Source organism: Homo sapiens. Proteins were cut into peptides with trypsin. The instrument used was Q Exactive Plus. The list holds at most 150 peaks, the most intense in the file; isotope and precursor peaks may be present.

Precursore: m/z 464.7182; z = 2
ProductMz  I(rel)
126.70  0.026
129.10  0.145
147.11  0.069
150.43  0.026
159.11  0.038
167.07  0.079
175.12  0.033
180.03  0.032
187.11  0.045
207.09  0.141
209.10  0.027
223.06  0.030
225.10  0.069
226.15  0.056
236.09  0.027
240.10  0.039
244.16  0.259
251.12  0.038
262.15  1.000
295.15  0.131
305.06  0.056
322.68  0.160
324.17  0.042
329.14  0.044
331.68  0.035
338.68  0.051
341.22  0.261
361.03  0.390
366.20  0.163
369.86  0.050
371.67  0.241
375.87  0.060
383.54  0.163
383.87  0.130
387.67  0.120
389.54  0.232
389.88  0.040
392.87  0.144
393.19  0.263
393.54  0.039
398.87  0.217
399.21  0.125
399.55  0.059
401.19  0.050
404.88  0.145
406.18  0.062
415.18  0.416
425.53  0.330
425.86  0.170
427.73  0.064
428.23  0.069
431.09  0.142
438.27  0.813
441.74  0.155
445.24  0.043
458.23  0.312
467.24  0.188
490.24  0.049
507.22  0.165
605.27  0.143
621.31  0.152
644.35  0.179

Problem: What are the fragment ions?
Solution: 147.11 is y1, 244.16 is y2, 341.22 is y3, 438.27 is y4, 605.27 is y5, 371.67 is y6(2+), 415.18 is y7(2+), 187.11 is b2, 324.17 is b3, 129.10 is y1-18, 226.15 is y2-18, 644.35 is y6-98, 322.68 is y6-98(2+), 366.20 is y7-98(2+), 406.18 is y7-18(2+), 393.19 is b4-98, 490.24 is b5-98, 159.11 is a2

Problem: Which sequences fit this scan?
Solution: VSHS(ph)PPPK - 99%

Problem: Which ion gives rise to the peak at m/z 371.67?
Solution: What appears at m/z 371.67 is y6(2+), namely the last 6 residues (HSPPPK), charge 2+.